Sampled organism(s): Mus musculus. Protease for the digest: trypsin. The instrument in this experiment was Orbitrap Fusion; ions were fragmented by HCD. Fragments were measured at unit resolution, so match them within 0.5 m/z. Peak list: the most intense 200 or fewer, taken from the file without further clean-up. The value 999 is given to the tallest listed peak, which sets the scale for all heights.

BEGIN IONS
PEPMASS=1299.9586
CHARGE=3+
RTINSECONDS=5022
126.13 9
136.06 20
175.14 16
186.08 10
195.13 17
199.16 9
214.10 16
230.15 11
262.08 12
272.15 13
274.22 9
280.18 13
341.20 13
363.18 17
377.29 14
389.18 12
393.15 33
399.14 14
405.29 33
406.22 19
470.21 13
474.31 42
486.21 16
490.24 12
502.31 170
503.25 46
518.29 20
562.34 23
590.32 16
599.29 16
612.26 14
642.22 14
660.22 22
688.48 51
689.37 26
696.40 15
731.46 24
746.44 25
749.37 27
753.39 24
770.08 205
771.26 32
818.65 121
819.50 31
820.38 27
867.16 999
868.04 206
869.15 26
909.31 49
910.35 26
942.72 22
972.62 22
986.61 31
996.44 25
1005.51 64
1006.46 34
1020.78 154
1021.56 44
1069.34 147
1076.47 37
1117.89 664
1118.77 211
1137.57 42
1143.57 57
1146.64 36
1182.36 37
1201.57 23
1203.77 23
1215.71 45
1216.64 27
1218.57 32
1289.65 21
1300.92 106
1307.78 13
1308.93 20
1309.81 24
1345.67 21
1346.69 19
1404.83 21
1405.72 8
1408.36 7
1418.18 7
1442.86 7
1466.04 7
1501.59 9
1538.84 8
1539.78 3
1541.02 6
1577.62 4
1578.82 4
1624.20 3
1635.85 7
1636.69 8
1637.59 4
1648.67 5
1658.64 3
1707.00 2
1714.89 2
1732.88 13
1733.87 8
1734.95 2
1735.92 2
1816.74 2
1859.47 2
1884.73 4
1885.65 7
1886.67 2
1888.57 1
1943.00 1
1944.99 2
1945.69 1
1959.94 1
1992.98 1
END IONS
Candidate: SM(ox)TSEAAAANAAAAATEEPPPPLPPPPEPISTEPVETSR (45%); or SMTSEAAAANAAAAATEEP(ox)PPPLPPPPEPISTEPVETSR (35%); or SMTSEAAAANAAAAATEEPP(ox)PPLPPPPEPISTEPVETSR (5%)
Positional isomers that this scan does not fully resolve.
Species: Mus musculus
Precursor neutral mass: 3896.854 Da
Peak identities, assuming the first: 405.29 is b4-H2O, 474.31 is y4-H2O, 502.31 is b11-H2O++, 688.48 is y6, 689.37 is y6 M+1, 770.08 is y14++, 818.65 is y15++, 867.16 is y16++, 1005.51 is y9, 1006.46 is y9 M+1, 1020.78 is y19++, 1021.56 is b11, 1069.34 is y20++, 1117.89 is y21++, 1146.64 is b13-NH3, 1182.36 is y22++, 1215.71 is y11